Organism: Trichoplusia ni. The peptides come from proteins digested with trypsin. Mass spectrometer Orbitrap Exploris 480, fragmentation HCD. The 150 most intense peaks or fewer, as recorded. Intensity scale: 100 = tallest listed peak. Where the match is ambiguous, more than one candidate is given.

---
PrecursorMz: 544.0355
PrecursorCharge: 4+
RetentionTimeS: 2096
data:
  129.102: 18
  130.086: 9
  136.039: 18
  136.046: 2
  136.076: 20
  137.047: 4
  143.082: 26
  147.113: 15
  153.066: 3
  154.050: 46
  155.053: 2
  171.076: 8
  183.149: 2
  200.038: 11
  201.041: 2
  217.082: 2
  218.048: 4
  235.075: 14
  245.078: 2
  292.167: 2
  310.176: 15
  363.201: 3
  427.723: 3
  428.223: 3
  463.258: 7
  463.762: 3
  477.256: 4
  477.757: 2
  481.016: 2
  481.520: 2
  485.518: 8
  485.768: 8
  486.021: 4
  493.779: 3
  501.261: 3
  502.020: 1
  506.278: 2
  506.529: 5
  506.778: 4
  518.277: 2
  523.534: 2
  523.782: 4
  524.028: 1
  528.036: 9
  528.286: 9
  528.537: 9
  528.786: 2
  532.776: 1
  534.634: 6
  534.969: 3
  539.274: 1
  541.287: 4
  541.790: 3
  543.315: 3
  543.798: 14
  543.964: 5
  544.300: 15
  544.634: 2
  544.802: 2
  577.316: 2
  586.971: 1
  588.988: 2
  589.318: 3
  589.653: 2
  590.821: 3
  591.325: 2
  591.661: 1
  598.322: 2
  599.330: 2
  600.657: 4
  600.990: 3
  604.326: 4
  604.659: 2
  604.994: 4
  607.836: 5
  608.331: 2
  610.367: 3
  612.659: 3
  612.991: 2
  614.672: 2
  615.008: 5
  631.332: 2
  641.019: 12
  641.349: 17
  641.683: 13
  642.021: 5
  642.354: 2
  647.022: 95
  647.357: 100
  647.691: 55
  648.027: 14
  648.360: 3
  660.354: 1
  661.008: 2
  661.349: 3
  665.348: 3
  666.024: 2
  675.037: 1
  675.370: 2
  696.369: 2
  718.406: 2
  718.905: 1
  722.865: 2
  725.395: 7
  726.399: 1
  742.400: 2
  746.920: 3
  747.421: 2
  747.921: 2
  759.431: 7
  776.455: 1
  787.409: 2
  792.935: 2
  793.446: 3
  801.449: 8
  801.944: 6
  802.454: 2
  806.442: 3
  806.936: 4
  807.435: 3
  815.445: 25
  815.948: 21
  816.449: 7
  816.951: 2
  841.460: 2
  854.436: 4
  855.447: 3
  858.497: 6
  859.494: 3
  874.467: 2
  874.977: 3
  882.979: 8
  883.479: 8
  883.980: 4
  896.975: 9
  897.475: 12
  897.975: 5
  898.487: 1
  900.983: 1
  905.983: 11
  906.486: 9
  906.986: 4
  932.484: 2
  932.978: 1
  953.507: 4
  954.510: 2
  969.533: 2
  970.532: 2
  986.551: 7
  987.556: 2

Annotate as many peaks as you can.
y1 +K 147.113
y2 +Y 310.176
y5 +RGH 660.354
y6 +V 759.431
y7 +V 858.497
y8 +Q 986.551
y8++ 493.779
y10++ +EV 607.836
y11++ +D 665.348
y12++ +D 722.865
y15+++ +IRK 614.672
y16+++ +P 647.022
y16++++ 485.518
b2 +SM(ox) 235.075
b16++ 932.484
y1-H2O 129.102
y1-NH3 130.086
y2-H2O 292.167
y6-NH3 742.400
y7-NH3 841.460
y8-NH3 969.533
b2-CH4SO 171.076
precursor-CH4SO++++ 528.036
int(PIRKD) 610.367
int(PIRKDD) 725.395
Imm-Y 136.076
y16++++ 13C 485.768
y16++++ 13C2 486.021
precursor-CH4SO++++ 13C 528.286
precursor-CH4SO++++ 13C2 528.537
precursor-CH4SO++++ 13C3 528.786
y16+++ 13C 647.357
y16+++ 13C2 647.691
y16+++ 13C3 648.027
int(PIRKDD) 13C 726.399
y7 13C 859.494
b16++ 13C 932.978
y8-NH3 13C 970.532
y8 13C 987.556

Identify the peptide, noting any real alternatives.
SM(ox)PIRKDDEVQVVRGHYK
ID confidence: high